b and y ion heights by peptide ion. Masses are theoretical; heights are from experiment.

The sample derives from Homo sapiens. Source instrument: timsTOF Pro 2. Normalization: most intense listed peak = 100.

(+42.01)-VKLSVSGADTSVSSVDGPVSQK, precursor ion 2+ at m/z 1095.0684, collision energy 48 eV
<peaks>
569.366 (82.8) (b5)
615.346 (100.0) (y6)
784.456 (58.6) (b8)
1087.563 (49.4) (b11)
1405.681 (54.0) (y14)
1476.718 (73.6) (y15)
1631.812 (62.1) (b17)
</peaks>

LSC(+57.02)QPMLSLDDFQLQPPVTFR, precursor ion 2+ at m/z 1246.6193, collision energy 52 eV
<peaks>
423.235 (30.6) (y3)
489.213 (42.4) (b4)
619.356 (23.6) (y5)
716.409 (100.0) (y6)
717.306 (26.9) (b6)
830.390 (16.2) (b7)
844.468 (45.4) (y7)
917.422 (12.2) (b8)
957.552 (20.7) (y8)
1145.533 (28.4) (b10)
1347.706 (16.6) (y11)
1535.687 (33.2) (b13)
1662.849 (14.0) (y14)
</peaks>

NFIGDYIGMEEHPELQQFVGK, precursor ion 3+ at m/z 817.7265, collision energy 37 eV
<peaks>
204.134 (39.5) (y2)
262.119 (57.3) (b2)
375.203 (29.9) (b3)
432.224 (37.0) (b4)
450.271 (69.0) (y4)
523.287 (42.4) (y9 2+)
547.251 (18.9) (b5)
578.330 (13.2) (y5)
656.338 (22.1) (y11 2+)
706.388 (44.5) (y6)
710.314 (26.3) (b6)
720.859 (13.5) (y12 2+)
786.380 (41.6) (y13 2+)
814.891 (81.2) (y14 2+)
816.854 (19.6) (b14 2+)
819.472 (32.7) (y7)
823.398 (7.5) (b7)
871.433 (39.5) (y15 2+)
880.420 (13.9) (b8)
937.425 (9.3) (b16 2+)
948.515 (28.8) (y8)
952.964 (25.3) (y16 2+)
1010.478 (56.2) (y17 2+)
1011.460 (42.4) (b9)
1038.988 (100.0) (y18 2+)
1045.568 (18.5) (y9)
1095.530 (72.9) (y19 2+)
1169.065 (32.0) (y20 2+)
1182.627 (23.5) (y10)
1311.669 (22.4) (y11)
1406.604 (3.2) (b12)
1440.712 (11.7) (y12)
1571.752 (9.3) (y13)
</peaks>

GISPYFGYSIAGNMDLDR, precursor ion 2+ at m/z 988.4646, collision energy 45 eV
<peaks>
355.198 (100.0) (b4)
403.230 (76.9) (y3)
518.257 (73.5) (y4)
649.297 (42.7) (y5)
665.329 (39.3) (b6)
722.351 (75.2) (b7)
763.340 (23.9) (y6)
820.362 (76.9) (y7)
885.414 (33.3) (b8)
891.399 (62.4) (y8)
972.446 (48.7) (b9)
1004.483 (59.8) (y9)
1085.530 (32.5) (b10)
1091.515 (39.3) (y10)
1156.567 (27.3) (b11)
1213.589 (25.6) (b12)
1254.578 (47.0) (y11)
1311.600 (33.3) (y12)
1458.668 (27.3) (y13)
1458.672 (39.3) (b14)
</peaks>